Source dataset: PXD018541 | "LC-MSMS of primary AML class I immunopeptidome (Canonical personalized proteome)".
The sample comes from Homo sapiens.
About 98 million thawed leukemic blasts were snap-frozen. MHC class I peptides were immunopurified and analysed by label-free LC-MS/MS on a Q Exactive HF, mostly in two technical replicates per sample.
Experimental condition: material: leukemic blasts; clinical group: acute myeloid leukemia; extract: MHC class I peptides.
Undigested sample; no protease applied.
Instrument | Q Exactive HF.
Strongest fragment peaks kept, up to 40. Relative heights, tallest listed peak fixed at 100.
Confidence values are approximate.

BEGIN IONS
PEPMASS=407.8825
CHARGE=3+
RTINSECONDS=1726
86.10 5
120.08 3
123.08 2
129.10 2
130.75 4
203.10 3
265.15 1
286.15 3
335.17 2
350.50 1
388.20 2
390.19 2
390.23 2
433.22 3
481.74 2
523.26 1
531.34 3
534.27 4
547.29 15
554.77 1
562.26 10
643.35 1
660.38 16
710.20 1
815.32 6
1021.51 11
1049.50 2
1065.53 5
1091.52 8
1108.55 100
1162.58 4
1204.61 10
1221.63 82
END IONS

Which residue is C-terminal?
L/I (leucine or isoleucine).

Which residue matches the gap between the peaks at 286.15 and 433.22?
The match is phenylalanine (F): gap 147.07, residue mass 147.07.

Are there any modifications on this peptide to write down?
No, there is none to report.

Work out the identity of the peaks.
prec at 1221.63, y5 at 660.38, b4 at 562.26, imm L/I at 86.10, y8 at 1065.53, a4 at 534.27, y4 at 531.34, b3 at 433.22, imm F at 120.08, b2 at 286.15, y5-17 at 643.35

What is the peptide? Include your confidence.
- REFEERRSL, very high, 99%

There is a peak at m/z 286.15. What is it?
At m/z 286.15: b2, corresponding to the first 2 residues (RE), charge 1+.

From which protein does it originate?
U3 small nucleolar RNA-associated protein 14 homolog A (UTP14A, Q9BVJ6), residues 422 to 430.

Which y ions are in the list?
y4, y5 and y8.

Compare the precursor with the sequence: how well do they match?
Error -0.4 ppm vs. calculated m/z 407.8827.